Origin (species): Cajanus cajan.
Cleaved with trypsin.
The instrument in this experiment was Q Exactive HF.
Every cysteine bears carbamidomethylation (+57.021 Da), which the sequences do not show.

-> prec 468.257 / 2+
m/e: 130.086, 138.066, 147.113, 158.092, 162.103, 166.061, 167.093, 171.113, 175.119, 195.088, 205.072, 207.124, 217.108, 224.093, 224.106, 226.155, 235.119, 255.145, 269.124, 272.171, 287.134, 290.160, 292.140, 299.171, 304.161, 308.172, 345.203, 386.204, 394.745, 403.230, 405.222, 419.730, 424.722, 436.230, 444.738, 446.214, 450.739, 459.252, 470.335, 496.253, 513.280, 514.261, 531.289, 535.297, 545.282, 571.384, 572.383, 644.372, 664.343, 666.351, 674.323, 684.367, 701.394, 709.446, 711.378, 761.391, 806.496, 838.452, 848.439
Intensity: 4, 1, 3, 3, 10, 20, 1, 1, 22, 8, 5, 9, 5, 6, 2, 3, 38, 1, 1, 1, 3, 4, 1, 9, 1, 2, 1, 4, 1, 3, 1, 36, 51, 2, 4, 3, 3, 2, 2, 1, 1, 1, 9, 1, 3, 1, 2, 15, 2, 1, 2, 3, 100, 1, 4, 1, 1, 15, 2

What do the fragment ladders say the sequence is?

Charge 2+ and m/z 468.257 put the neutral mass of the precursor at 934.499 Da.

With water plus a proton (19.018) as the starting point, the y ladder from the C-terminus reads:
y1 175.119: +156.101 = R
y2 304.161: +129.042 = E
y3 403.230: +99.069 = V
y4 531.289: +128.059 = Q
y5 644.372: +113.083 = L/I
y6 701.394: +57.022 = G
y7 838.452: +137.058 = H
Last y -> MH+ (whole peptide): 97.05 = P

b ladder as read from the N-terminus, with a proton (1.007) as the base:
b2 235.119: +234.112 = a gap that could be A + Y, or F + S, or H + P
b3 292.140: +57.021 = G
b4 405.222: +113.082 = L/I
b 761.391: +356.169 = residues left unassigned
What is left from the last b ion to MH+ less water: 156.11 = R

The peptide assignment is PHGIQVER, for which the calculated mass is 934.498 Da. Note that the steps do not separate L from I.

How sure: 99%
What each peak is: [(158.092, "y1-NH3"), (167.093, "internal-HG-CO"), (171.113, "internal-GI"), (175.119, "y1"), (195.088, "internal-HG"), (207.124, "a2"), (217.108, "b2-H2O"), (235.119, "b2"), (287.134, "y2-NH3"), (292.140, "b3"), (299.171, "internal-GIQ"), (304.161, "y2"), (308.172, "internal-HGI"), (386.204, "y3-NH3"), (403.230, "y3"), (405.222, "b4"), (419.730, "y7²⁺"), (436.230, "internal-HGIQ"), (459.252, "parent-H2O²⁺"), (513.280, "y4-H2O"), (514.261, "y4-NH3"), (531.289, "y4"), (644.372, "y5"), (684.367, "y6-NH3"), (701.394, "y6"), (761.391, "b7"), (838.452, "y7")]